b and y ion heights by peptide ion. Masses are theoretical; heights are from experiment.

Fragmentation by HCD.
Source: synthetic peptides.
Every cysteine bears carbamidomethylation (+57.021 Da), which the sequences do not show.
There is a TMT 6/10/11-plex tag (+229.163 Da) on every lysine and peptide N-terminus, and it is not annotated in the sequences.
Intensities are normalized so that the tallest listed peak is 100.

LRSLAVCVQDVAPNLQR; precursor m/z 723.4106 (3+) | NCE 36
175.1190/15 [y1]
250.1813/2 [b2 2+]
293.6974/2 [b3 2+]
303.1775/3 [y2]
314.1823/8 [y5 2+]
343.2543/2 [b1]
349.7008/2 [y6 2+]
350.2394/2 [b4 2+]
385.7579/8 [b5 2+]
399.2350/2 [y7 2+]
416.2616/3 [y3]
435.2921/11 [b6 2+]
515.3074/52 [b7 2+]
530.3045/5 [y4]
564.8417/17 [b8 2+]
627.3573/49 [y5]
628.8710/24 [b9 2+]
686.3845/100 [b10 2+]
698.3944/41 [y6]
735.9186/16 [b11 2+]
770.5086/9 [b5]
771.4372/15 [b12 2+]
797.4628/40 [y7]
869.5770/12 [b6]
876.9850/3 [b14 2+]
912.4897/39 [y8]
913.4887/14 [y16 2+]
933.5271/1 [b15 2+]
997.5563/3 [b16 2+]
1029.6077/9 [b7]
1040.5483/32 [y9]
1128.6760/7 [b8]
1139.6167/11 [y10]
1256.7346/2 [b9]
1299.6473/6 [y11]
1371.7616/8 [b10]
1398.7158/1 [y12]
1470.8300/2 [b11]
1541.8671/2 [b12]

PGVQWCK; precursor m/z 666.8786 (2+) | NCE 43
327.2230/4 [b1]
376.2757/61 [y1]
384.2444/100 [b2]
483.3128/83 [b3]
536.3064/63 [y2]
611.3714/68 [b4]
722.3857/42 [y3]
797.4507/10 [b5]
850.4443/19 [y4]
949.5127/5 [y5]
957.4814/4 [b6]
1006.5342/5 [y6]

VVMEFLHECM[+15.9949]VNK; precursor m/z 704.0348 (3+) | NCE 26
329.2386/10 [b1]
376.2757/100 [y1]
428.3070/4 [b2]
448.7302/7 [y5 2+]
490.3187/50 [y2]
513.2515/6 [y6 2+]
543.3044/50 [b7 2+]
559.3475/3 [b3]
581.7809/48 [y7 2+]
589.3871/23 [y3]
607.8257/73 [b8 2+]
638.3230/7 [y8 2+]
687.8410/31 [b9 2+]
711.8572/10 [y9 2+]
736.4225/13 [y4]
761.3587/28 [b10 2+]
810.8929/20 [b11 2+]
835.4586/24 [b5]
841.8987/3 [y11 2+]
891.4329/11 [y12 2+]
896.4531/34 [y5]
948.5426/50 [b6]
1025.4957/23 [y6]
1085.6016/9 [b7]
1162.5547/3 [y7]

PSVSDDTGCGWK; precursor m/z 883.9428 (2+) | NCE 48
327.2230/4 [b1]
376.2757/79 [y1]
414.2550/100 [b2]
513.3234/20 [b3]
562.3550/14 [y2]
600.3555/7 [b4]
619.3765/18 [y3]
715.3824/20 [b5]
779.4072/5 [y4]
830.4093/24 [b6]
836.4286/6 [y5]
937.4763/7 [y6]
988.4785/4 [b8]